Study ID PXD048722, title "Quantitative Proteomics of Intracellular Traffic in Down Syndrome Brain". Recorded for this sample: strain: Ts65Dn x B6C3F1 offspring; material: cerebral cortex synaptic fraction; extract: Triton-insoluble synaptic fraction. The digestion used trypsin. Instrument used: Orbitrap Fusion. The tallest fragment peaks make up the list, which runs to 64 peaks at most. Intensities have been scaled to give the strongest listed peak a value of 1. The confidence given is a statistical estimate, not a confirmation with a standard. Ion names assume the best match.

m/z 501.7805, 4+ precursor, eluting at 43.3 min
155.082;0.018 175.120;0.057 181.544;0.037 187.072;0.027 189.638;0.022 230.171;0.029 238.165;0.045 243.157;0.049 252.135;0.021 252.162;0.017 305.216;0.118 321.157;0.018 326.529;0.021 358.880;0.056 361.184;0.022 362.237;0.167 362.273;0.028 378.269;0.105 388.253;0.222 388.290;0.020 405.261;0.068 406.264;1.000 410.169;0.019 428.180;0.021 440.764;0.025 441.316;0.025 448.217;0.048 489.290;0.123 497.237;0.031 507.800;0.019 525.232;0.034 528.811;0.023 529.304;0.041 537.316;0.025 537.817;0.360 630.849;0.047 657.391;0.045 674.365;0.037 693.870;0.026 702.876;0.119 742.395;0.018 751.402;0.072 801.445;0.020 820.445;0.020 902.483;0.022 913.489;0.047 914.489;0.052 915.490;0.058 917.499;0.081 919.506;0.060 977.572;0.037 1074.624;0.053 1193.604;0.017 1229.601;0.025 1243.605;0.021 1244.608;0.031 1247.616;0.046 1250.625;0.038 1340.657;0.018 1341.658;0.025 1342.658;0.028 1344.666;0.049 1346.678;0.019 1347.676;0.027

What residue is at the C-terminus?
R = arginine.

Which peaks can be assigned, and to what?
y(1) +R = 175.12, y(3) +GE = 361.18, y(4) +S = 448.22, y(5)++ +K(+304.21) = 440.76, y(6) +P = 977.57, y(6)++ = 489.29, y(6)+++ = 326.53, y(7) +P = 1074.62, y(7)++ = 537.82, y(7)+++ = 358.88, y(9)++ +GE = 630.85, y(10)++ +S = 674.37, y(11)++ +G = 702.88, y(12)++ +P = 751.40, b(1) +(+304.21)-T = 406.26, b(4) +PPG = 657.39, b(6) +SG = 801.45, y(7)-H2O++ = 528.81, y(7)-NH3++ = 529.30, y(11)-H2O++ = 693.87, y(12)-H2O++ = 742.40, a(1) = 378.27, PG internal = 155.08, GE internal = 187.07, PPG internal = 252.14, PGSGE internal = 428.18, PPGSGE internal = 525.23, tag ion = 305.22

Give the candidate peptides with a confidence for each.
(+304.21)-TPPGSGEPPK(+304.21)SGER (confident, 99%)

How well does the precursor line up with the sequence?
The calculated m/z comes out at 501.7806, for an error of -0.2 ppm.

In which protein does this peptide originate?
Microtubule-associated protein tau (Mapt, P10637), residues 473 to 486.